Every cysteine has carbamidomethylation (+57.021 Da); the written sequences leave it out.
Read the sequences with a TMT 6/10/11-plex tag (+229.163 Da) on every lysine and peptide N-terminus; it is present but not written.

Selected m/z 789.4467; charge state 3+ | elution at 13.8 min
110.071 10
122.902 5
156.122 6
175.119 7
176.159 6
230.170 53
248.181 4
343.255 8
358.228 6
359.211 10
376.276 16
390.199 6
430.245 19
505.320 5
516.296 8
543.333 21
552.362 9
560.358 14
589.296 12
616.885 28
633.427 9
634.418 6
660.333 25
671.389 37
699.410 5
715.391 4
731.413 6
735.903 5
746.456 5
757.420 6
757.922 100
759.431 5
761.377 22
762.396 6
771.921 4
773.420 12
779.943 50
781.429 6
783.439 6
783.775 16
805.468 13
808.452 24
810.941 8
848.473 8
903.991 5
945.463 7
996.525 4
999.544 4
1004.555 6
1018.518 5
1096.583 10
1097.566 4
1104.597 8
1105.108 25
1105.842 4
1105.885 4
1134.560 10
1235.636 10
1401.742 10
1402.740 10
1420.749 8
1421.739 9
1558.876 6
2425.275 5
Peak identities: 376.276 is y1+ | 505.320 is y2+ | 746.456 is y4+ | 552.362 is y5++ | 616.885 is y6++ | 731.413 is y8++ | 1558.876 is y9+ | 779.943 is y9++ | 848.473 is y10++ | 1004.555 is y13++ | 359.211 is b1+ | 430.245 is b2+ | 543.333 is b3+ | 671.389 is b4+ | 808.452 is b5+ | 1134.560 is b8+ | 810.941 is b10++ | 903.991 is y11-NH3++ | 783.439 is precursor-H2O+++ | 783.775 is precursor-NH3+++ | 110.071 is imm H | 230.170 is whole tag
First choice: EAIQHPNDEKLQEK (very high)
Bonds covered: 11 of 13
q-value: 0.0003
Protein's organism: Gallus gallus
Precursor neutral mass: 2365.318 Da

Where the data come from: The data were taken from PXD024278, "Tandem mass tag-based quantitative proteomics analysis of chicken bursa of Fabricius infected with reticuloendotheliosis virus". This sample is of Gallus gallus origin. Recorded for this sample: strain: specific-pathogen-free chicken; material: bursa of Fabricius; fraction: 5. Digestion: trypsin. Which instrument and fragmentation? Q Exactive Plus and HCD.